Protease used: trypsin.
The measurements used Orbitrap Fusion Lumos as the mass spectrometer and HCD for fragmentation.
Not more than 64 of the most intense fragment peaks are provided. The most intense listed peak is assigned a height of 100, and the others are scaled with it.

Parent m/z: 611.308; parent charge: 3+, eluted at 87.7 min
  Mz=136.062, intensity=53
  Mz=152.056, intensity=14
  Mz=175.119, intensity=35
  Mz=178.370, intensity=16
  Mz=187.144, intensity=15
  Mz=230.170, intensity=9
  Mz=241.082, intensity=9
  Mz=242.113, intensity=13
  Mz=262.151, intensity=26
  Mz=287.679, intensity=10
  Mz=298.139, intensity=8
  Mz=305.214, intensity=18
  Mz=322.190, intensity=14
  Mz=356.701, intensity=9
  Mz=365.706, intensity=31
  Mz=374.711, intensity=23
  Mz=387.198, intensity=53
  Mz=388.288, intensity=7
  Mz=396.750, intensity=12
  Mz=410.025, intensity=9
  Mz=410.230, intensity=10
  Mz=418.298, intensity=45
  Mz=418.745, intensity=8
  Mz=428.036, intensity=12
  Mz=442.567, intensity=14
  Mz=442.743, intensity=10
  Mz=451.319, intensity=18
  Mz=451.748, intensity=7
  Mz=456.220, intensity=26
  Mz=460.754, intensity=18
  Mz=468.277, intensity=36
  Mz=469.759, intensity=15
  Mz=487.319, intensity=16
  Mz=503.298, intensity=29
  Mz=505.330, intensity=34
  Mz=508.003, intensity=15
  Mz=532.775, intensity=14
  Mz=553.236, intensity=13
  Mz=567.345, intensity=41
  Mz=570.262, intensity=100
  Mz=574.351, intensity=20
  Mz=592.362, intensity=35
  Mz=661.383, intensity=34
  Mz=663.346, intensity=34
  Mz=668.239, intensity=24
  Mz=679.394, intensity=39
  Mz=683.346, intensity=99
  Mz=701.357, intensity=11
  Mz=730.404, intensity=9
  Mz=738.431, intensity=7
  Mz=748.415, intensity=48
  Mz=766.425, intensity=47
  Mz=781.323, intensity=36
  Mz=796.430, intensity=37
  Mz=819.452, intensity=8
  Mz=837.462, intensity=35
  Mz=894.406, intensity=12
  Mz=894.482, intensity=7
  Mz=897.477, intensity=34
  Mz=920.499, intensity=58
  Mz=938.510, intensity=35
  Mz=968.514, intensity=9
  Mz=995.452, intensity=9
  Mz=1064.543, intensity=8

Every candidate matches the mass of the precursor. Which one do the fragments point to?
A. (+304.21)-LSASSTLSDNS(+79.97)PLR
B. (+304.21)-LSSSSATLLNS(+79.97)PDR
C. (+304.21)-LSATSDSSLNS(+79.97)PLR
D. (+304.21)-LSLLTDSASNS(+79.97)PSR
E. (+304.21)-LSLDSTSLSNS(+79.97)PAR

B

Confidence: high
Matched peaks:
- 175.119: y1
- 305.214: cleaved tag
- 387.198: y3
- 418.298: b1
- 456.220: y4-98
- 487.319: b2-18
- 505.330: b2
- 570.262: y5-98
- 574.351: b3-18
- 592.362: b3
- 661.383: b4-18
- 668.239: y5
- 679.394: b4
- 683.346: y6-98
- 738.431: a5
- 748.415: b5-18
- 766.425: b5
- 781.323: y6
- 796.430: y7-98
- 819.452: b6-18
- 837.462: b6
- 894.406: y7
- 897.477: y8-98
- 920.499: b7-18
- 938.510: b7
- 968.514: y9-98
- 995.452: y8